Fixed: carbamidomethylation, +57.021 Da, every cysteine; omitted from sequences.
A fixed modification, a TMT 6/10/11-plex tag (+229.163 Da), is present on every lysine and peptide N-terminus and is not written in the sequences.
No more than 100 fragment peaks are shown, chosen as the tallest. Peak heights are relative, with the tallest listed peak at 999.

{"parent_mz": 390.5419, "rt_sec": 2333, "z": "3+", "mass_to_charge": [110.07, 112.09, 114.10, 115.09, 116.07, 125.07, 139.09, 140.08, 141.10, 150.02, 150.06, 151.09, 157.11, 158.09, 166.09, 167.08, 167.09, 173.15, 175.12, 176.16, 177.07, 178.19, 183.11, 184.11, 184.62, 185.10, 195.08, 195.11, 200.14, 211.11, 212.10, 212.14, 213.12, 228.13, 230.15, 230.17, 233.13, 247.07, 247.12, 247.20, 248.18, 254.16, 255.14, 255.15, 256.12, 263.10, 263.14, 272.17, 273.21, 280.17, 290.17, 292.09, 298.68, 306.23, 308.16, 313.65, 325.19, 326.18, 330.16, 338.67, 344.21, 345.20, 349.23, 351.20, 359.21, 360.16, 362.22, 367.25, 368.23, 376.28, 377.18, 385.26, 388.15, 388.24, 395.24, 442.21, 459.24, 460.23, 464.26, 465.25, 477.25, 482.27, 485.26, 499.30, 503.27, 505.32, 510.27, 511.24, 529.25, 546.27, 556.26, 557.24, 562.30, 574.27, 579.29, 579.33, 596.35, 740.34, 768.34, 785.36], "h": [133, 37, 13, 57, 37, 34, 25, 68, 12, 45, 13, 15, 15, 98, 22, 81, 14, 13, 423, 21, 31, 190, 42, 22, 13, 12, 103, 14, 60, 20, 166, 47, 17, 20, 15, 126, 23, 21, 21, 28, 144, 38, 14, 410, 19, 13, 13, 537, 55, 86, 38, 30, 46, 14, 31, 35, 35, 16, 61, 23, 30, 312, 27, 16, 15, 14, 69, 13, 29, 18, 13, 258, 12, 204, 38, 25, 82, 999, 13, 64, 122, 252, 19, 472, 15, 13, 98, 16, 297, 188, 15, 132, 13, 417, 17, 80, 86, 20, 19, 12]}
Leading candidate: DDNPNLPR - 99%
PTMs: only the fixed ones; Mass error: -0.1 ppm; Cleavages seen: 7 of 7; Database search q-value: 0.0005; Protein's organism: Homo sapiens; Measured neutral mass: 1168.604 Da
Peak assignments: imm R-NH3 (112.09); y1-H2O (157.11); y1-NH3 (158.09); y1 (175.12); internal-NP-CO (184.11); y3-NH3++ (184.62); internal-NL-CO (200.14); internal-NP (212.10); internal-NL (228.13); intact tag (230.17); y2-H2O (254.16); y2-NH3 (255.15); y2 (272.17); y5-NH3++ (290.17); y5++ (298.68); internal-PNL (325.19); b1 (345.20); y3-H2O (367.25); y3-NH3 (368.23); y3 (385.26); b2-H2O (442.21); b2 (460.23); y4-NH3 (482.27); y4 (499.30); a3 (546.27); b3-H2O (556.26); b3-NH3 (557.24); b3 (574.27); y5-NH3 (579.33); y5 (596.35); b5-NH3 (768.34); b5 (785.36)

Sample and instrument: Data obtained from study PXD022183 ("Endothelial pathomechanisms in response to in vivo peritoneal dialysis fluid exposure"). The sample under study is from Homo sapiens. Digestion enzyme: trypsin. Spectra were recorded on Q Exactive using HCD fragmentation.